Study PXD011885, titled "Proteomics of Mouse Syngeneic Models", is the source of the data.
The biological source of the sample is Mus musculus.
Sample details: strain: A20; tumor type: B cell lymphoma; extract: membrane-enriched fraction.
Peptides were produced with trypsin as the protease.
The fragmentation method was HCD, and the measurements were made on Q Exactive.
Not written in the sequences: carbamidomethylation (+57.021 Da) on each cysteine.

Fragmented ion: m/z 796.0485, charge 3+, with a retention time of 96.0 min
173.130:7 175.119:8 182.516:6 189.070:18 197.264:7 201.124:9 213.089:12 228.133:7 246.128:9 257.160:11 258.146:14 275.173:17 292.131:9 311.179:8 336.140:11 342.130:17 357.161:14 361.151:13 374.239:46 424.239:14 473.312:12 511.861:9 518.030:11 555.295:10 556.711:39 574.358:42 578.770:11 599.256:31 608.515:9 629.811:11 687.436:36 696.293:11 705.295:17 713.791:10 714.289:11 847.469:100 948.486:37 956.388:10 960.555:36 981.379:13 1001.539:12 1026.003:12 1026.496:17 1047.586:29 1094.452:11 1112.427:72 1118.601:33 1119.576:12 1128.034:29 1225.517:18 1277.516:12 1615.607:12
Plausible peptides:
1. MGFCTDREDINSLCLTVVQK	99%
Formula: C99H164N28O34S3
Monoisotopic mass: 2385.1127 Da
Error: +4.6 ppm
Explained intensity: 62%
From protein: Hydroxymethylglutaryl-CoA synthase, cytoplasmic (Hmgcs1, Q8JZK9)
Protein's organism: Mus musculus
Precursor neutral mass: 2385.124 Da
Identified fragments: 275.173 [y2]; 374.239 [y3]; 473.312 [y4]; 574.358 [y5]; 687.436 [y6]; 847.469 [y7]; 424.239 [y7 2+]; 960.555 [y8]; 1047.586 [y9]; 1026.003 [y17 2+]; 1128.034 [y19 2+]; 189.070 [b2]; 336.140 [b3]; 1112.427 [b9]; 556.711 [b9 2+]; 1225.517 [b10]; 713.791 [b12 2+]; 257.160 [y2-H2O]; 258.146 [y2-NH3]; 173.130 [internal-SL-CO]; 201.124 [internal-SL]; 228.133 [internal-IN]; 714.289 [b12 2+ isotope]; 1026.496 [y17 2+ isotope]